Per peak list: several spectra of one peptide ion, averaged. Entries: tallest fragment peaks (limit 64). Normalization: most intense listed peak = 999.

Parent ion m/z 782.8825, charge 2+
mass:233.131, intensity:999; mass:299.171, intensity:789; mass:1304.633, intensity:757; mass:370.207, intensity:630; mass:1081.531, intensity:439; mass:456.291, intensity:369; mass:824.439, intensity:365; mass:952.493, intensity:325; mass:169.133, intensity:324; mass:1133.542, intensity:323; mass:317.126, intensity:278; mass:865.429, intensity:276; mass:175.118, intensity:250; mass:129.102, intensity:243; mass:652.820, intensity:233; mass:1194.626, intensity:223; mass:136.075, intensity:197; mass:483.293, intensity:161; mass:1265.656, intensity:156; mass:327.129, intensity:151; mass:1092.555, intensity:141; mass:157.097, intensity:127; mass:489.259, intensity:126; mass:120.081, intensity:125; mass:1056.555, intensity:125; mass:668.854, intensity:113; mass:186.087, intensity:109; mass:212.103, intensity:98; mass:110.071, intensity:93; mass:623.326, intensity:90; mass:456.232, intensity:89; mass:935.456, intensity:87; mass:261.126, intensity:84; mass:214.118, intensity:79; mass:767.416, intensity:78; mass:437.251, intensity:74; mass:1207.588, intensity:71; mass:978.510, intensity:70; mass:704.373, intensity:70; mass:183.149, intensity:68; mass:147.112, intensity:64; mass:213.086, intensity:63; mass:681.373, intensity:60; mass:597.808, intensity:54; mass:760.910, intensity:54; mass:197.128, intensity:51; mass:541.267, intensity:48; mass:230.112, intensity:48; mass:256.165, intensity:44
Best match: M(+15.99)LPDNINQWYVR
How sure: 0.99
Modifications: oxidation on M1 | Theoretical neutral mass: 1563.7504 Da | Protein: Multidrug resistance protein MdtF (mdtF, P37637) | Position in protein: 779-790 | Order not fixed by the main ion series: M1-L2, N7-Q8, Y10-V11
Annotated peaks:
y1 175.118
y3 437.251
y4 623.326
y6 865.429
y7 978.510
y8 1092.555
y9 1207.588
y10 1304.633
y10^2 652.820
b2 261.126
b2-CH4SO 197.128
a2 233.131
int(PDN) 327.129
imm. Y 136.075

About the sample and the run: Source species: Escherichia coli. Dissociation method: HCD.